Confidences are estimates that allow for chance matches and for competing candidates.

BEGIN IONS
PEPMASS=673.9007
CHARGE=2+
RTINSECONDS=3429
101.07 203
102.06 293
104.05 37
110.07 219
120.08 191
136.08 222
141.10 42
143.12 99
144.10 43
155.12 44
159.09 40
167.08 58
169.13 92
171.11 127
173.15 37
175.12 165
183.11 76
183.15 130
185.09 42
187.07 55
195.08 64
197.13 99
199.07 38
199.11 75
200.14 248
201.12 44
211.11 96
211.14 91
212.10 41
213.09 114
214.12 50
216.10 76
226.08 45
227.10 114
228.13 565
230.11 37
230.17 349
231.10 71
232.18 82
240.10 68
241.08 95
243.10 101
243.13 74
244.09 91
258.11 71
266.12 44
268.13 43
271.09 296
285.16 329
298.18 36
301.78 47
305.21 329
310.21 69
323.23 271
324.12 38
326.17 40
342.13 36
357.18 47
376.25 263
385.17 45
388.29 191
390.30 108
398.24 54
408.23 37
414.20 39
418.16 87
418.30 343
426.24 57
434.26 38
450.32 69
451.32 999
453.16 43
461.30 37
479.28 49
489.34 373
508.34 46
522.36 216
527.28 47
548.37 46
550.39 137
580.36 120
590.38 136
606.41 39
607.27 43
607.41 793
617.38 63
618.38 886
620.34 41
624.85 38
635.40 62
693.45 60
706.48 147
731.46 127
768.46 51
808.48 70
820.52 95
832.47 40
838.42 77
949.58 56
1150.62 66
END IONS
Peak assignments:
451.32 y_1 +K[TMTpro]
550.39 y_2 +V
607.41 y_3 +G
706.48 y_4 +V
820.52 y_5 +N
228.13 b_2 +NL
285.16 b_3 +G
398.24 b_4 +L
527.28 b_5 +E
590.38 y_3-NH3
211.11 b_2-NH3
268.13 b_3-NH3
200.14 a_2
357.18 int. LEN
414.20 int. GLEN
102.06 immonium E
305.21 whole tag
Top hit: NLGLENVGVK[TMTpro] (confident)
Chemical formula: C53[13C]7H104N14[15N]2O18 | Precursor error: -1.6 ppm | Explained intensity: 34% | Cleavages seen: 8 of 9 | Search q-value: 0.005 | Measured neutral mass: 1345.787 Da | Order not shown by the fragments: N1-L2

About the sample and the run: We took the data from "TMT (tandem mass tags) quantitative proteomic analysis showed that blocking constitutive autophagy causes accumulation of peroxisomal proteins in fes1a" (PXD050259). Species sampled: Arabidopsis thaliana. Sample conditions: material: seedlings; medium: MS solid medium. Enzyme used for proteolysis: trypsin. Fragmentation was carried out by HCD, with Q Exactive HF as the instrument.